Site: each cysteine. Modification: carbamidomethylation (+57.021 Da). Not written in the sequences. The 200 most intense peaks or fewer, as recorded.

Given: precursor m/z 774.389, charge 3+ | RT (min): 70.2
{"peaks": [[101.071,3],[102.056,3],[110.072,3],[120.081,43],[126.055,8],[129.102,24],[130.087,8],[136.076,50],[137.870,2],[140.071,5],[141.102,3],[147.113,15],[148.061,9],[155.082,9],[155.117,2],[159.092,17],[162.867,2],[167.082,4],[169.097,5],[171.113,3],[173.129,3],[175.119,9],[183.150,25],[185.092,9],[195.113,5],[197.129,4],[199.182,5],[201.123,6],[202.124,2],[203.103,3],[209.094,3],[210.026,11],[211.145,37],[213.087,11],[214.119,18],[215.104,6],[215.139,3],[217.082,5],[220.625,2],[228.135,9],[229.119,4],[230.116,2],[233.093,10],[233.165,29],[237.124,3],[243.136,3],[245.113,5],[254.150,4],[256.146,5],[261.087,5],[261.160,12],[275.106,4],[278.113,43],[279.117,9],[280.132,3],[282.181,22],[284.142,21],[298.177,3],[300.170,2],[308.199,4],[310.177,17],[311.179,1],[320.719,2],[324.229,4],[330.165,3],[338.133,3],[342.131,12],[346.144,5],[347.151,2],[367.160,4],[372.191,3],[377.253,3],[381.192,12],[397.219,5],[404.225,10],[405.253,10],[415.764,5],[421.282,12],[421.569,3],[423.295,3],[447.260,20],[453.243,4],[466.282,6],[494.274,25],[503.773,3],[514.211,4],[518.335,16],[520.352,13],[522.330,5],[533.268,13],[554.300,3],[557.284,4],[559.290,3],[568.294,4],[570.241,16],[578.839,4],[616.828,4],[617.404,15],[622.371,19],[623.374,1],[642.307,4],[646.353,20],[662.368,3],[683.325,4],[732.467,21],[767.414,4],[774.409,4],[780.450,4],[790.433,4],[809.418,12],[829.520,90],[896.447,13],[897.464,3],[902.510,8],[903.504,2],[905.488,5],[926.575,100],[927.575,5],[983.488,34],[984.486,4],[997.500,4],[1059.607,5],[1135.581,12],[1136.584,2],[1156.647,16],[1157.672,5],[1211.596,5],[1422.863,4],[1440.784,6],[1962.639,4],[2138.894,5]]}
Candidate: VNISELPDEIDISSYIEQTR (99%)
Mods: none
Formula: C100H161N25O38
Backbone bonds with an ion: 9 of 19
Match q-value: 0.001
Protein match: Spliceosome RNA helicase Ddx39b (Ddx39b, Q9Z1N5)
Residues the ladder does not order: V1-N2, I3-I10, D11-I12, Q18-T19
Fragment annotation:
136.076	Y immonium
983.488	y(8)
646.353	y(5)
214.119	b(2)
310.177	b(3)-NH3
533.268	y(4)
896.447	y(7)
809.418	y(6)
404.225	y(3)
175.119	y(1)
1211.596	y(10)
984.486	y(8) iso1
102.056	E immonium
101.071	Q immonium
311.179	b(3)-NH3 iso1

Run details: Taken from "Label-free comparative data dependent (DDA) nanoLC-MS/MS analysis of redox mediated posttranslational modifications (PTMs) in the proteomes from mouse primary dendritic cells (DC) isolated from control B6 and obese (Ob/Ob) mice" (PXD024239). Origin (species): Mus musculus. Protease: trypsin. Spectra from Q Exactive HF.